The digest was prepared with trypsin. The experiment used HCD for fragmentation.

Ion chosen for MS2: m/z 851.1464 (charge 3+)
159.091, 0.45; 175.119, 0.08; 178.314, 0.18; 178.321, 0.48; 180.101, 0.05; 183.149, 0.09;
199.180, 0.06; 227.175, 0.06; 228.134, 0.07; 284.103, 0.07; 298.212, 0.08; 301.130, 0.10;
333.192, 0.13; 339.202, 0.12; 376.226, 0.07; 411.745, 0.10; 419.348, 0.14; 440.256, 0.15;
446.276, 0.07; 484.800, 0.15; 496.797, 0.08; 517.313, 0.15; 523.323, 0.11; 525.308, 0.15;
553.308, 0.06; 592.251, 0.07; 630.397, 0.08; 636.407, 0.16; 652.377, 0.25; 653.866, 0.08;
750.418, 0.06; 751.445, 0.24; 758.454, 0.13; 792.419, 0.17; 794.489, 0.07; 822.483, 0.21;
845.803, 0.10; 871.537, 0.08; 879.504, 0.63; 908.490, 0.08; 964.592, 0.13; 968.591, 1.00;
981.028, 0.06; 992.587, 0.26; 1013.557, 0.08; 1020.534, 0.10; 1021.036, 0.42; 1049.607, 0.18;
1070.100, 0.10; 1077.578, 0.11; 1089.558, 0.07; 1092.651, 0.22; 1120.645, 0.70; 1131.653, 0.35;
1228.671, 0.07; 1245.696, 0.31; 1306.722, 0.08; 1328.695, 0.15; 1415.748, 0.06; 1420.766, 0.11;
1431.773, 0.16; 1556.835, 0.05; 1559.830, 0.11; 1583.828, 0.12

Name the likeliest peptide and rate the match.
REPLGVVAGIGAWNYPIQIALWK - 0.99

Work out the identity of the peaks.
imm. W (159.091); internal-VAG (228.134); internal-IAL (298.212); internal-WN (301.130); y2 (333.192); internal-PIQ (339.202); b7++ (376.226); b8++ (411.745); b9++ (440.256); y3 (446.276); y8++ (484.800); b10++ (496.797); y4 (517.313); internal-PIQIA (523.323); b11++ (525.308); b5 (553.308); y5 (630.397); internal-PIQIAL (636.407); b6 (652.377); b13++ (653.866); b7 (751.445); y6 (758.454); b15++ (792.419); a8 (794.489); b8 (822.483); y7 (871.537); b9 (879.504); a10 (964.592); y8 (968.591); b10 (992.587); b11 (1049.607); a12 (1092.651); b12 (1120.645); y9 (1131.653); y10-NH3 (1228.671); y10 (1245.696); b13 (1306.722); b14 (1420.766); y11 (1431.773); y13 (1559.830); b15 (1583.828)

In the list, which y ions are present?
y2, y3, y4, y5, y6, y7, y8, y9, y10, y11 and y13.

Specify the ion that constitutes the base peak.
The ion observed at m/z 968.591 is y8. It represents the last 8 residues (PIQIALWK), charge 1+.

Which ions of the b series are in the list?
b5, b6, b7, b8, b9, b10, b11, b12, b13, b14 and b15.